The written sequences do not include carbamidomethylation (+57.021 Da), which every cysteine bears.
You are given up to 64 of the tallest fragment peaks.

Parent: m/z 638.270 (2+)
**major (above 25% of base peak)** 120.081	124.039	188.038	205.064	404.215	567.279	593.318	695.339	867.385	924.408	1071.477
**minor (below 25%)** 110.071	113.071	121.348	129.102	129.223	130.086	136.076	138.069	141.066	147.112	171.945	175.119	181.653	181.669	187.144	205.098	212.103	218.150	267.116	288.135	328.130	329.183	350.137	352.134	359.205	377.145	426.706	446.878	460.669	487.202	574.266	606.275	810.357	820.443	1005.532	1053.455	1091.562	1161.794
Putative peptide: GM[+15.9949]FGGDGAYGEAK
Match probability: 0.99
PTMs: oxidation on M2
Share of listed intensity explained: 60%
Residues the ladder does not order: G1-M2, G5-D6, G7-A8, G10-E11
Peak identities: 120.081 imm(F) | 129.102 y1-18 | 130.086 y1-17 | 136.076 imm(Y) | 141.066 b2-64 | 147.112 y1 | 205.064 b2 | 205.098 int(FG) | 218.150 y2 | 288.135 b3-64 | 329.183 y3-18 | 350.137 int(YGE) | 352.134 b3 | 377.145 int(FGGD) | 404.215 y4 | 567.279 y5 | 606.275 prec-64(2+) | 695.339 y7 | 867.385 y9 | 924.408 y10 | 1071.477 y11

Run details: Source species: Mycobacterium tuberculosis H37Rv. Digestion of the proteins employed trypsin. Measured on Orbitrap Eclipse.